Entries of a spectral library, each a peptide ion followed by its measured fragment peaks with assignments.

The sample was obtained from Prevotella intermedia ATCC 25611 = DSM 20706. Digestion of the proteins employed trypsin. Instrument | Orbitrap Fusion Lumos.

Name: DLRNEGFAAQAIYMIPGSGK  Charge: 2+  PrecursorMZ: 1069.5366
#1 (136.075 0.079) [imm. Y]
#2 (155.081 0.037) [PG internal]
#3 (204.134 0.072) [y2]
#4 (242.113 0.042) [PGS internal]
#5 (281.124 0.030)
#6 (291.166 0.098) [y3]
#7 (299.134 0.055) [PGSG internal]
#8 (317.145 0.063)
#9 (348.188 0.091) [y4]
#10 (427.229 0.116) [y5-H2O]
#11 (445.240 1.000) [y5]
#12 (487.738 0.031)
#13 (551.766 0.085) [b10++]
#14 (558.324 0.086) [y6]
#15 (587.285 0.227) [b11++]
#16 (628.304 0.046) [b5]
#17 (643.828 0.042) [b12++]
#18 (725.860 0.036)
#19 (832.395 0.035) [b7]
#20 (852.428 0.034) [y8]
#21 (903.430 0.051) [b8]
#22 (974.468 0.056) [b9]
#23 (1102.526 0.058) [b10]
#24 (1145.564 0.030) [a11]
#25 (1173.562 0.156) [b11]
#26 (1258.652 0.067) [a12]
#27 (1286.647 0.134) [b12]
#28 (1421.711 0.036) [a13]
#29 (1422.717 0.037) [a13 M+1]
#30 (1449.710 0.074) [b13]
#31 (1450.712 0.085) [b13 M+1]
#32 (1551.816 0.034)
#33 (1552.763 0.077) [a14]
#34 (1553.759 0.096) [a14 M+1]
#35 (1580.752 0.134) [b14]
#36 (1581.753 0.178) [b14 M+1]
#37 (1665.839 0.253) [a15]
#38 (1666.841 0.372) [a15 M+1]
#39 (1693.833 0.136) [b15]
#40 (1694.836 0.229) [b15 M+1]
Reliability: confident, 99%

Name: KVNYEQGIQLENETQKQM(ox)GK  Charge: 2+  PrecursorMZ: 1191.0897
#1 (129.102 0.141) [y1-H2O]
#2 (278.113 0.142) [NY internal]
#3 (351.169 0.204) [y3]
#4 (398.203 0.120)
#5 (407.156 0.095) [NYE internal]
#6 (415.229 0.122) [y4-CH4SO]
#7 (462.202 0.132) [y4-NH3]
#8 (479.228 0.142) [y4]
#9 (543.325 0.128) [y5-CH4SO]
#10 (607.322 0.226) [y5]
#11 (634.318 0.198) [b5]
#12 (735.381 0.110) [y6]
#13 (762.377 0.181) [b6]
#14 (772.430 0.122) [y7-CH4SO]
#15 (836.429 0.128) [y7]
#16 (904.487 0.137) [a8]
#17 (932.481 0.312) [b8]
#18 (1015.513 0.149) [y9-CH4SO]
#19 (1060.538 0.204) [b9]
#20 (1077.506 0.104) [y18++]
#21 (1079.513 0.138) [y9]
#22 (1095.543 0.102)
#23 (1127.542 0.111)
#24 (1144.558 0.105) [y10-CH4SO]
#25 (1150.582 0.284)
#26 (1159.090 1.000) [parent-CH4SO++]
#27 (1173.615 0.140) [b10]
#28 (1182.081 0.127) [parent-H2O++]
#29 (1182.579 0.285) [parent-NH3++]
#30 (1208.555 0.138) [y10]
#31 (1257.638 0.137) [y11-CH4SO]
#32 (1302.663 0.122) [b11]
#33 (1321.637 0.124) [y11]
#34 (1368.672 0.129)
#35 (1385.698 0.148) [y12-CH4SO]
#36 (1432.674 0.114) [y12-NH3]
#37 (1449.698 0.166) [y12]
#38 (1545.748 0.117) [b13]
#39 (1555.802 0.187) [y14-CH4SO]
#40 (1619.799 0.221) [y14]
Reliability: confident, 99%

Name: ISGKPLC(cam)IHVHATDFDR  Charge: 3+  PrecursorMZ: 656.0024
#1 (110.071 0.129) [imm. H]
#2 (129.102 0.583)
#3 (136.075 0.128)
#4 (147.113 0.107)
#5 (148.911 0.089)
#6 (148.925 0.203)
#7 (148.932 0.098)
#8 (167.092 0.089)
#9 (173.128 0.105) [a2]
#10 (175.119 0.136) [y1]
#11 (186.123 0.325)
#12 (195.087 0.214)
#13 (222.087 0.137)
#14 (239.113 0.788)
#15 (248.160 0.167)
#16 (273.156 0.126) [SGK internal]
#17 (310.151 0.283) [HAT internal]
#18 (371.174 0.093) [PLC(cam) internal]
#19 (411.223 0.112)
#20 (437.213 0.128) [y3]
#21 (605.791 0.311)
#22 (618.309 0.153) [y16+++]
#23 (621.317 0.092) [PLC(cam)IH internal]
#24 (625.354 0.091)
#25 (629.792 0.108)
#26 (647.815 0.087)
#27 (685.816 0.157) [y11++]
#28 (724.325 0.144) [y6]
#29 (732.888 0.109)
#30 (790.885 0.908) [y13++]
#31 (855.411 0.123)
#32 (861.384 0.406) [y7]
#33 (883.942 0.107)
#34 (900.415 0.094)
#35 (901.404 0.113)
#36 (926.958 0.122) [y16++]
#37 (960.451 0.196) [y8]
#38 (1002.475 0.373)
#39 (1073.513 1.000)
#40 (1097.510 0.197) [y9]
Reliability: confident, 99%

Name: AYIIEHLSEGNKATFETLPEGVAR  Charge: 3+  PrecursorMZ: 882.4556
#1 (110.071 0.241) [imm. H]
#2 (120.080 0.199) [imm. F]
#3 (129.102 0.450)
#4 (136.075 0.335) [imm. Y]
#5 (147.112 0.158)
#6 (175.119 0.241) [y1]
#7 (195.087 0.131)
#8 (197.128 0.146)
#9 (201.123 0.120) [LS internal]
#10 (207.112 0.370) [a2]
#11 (234.145 0.133)
#12 (235.107 0.656) [b2]
#13 (251.151 0.149) [HL internal]
#14 (310.114 0.157)
#15 (348.191 0.495) [b3]
#16 (380.192 0.158) [IEH internal]
#17 (391.234 0.161)
#18 (402.247 0.223) [y4]
#19 (590.318 0.141) [b5]
#20 (607.306 0.223)
#21 (628.341 1.000) [y6]
#22 (727.376 0.222) [b6]
#23 (741.424 0.236) [y7]
#24 (841.466 0.122)
#25 (842.473 0.526) [y8]
#26 (877.398 0.134)
#27 (903.958 0.154)
#28 (921.440 0.120)
#29 (959.996 0.122) [y18++]
#30 (971.513 0.494) [y9]
#31 (1028.527 0.226) [y19++]
#32 (1064.514 0.128)
#33 (1093.546 0.179)
#34 (1118.581 0.349) [y10]
#35 (1150.081 0.128)
#36 (1219.630 0.495) [y11]
#37 (1221.615 0.132)
#38 (1227.600 0.168) [b11]
#39 (1290.666 0.373) [y12]
#40 (1436.676 0.130)
Reliability: confident, 99%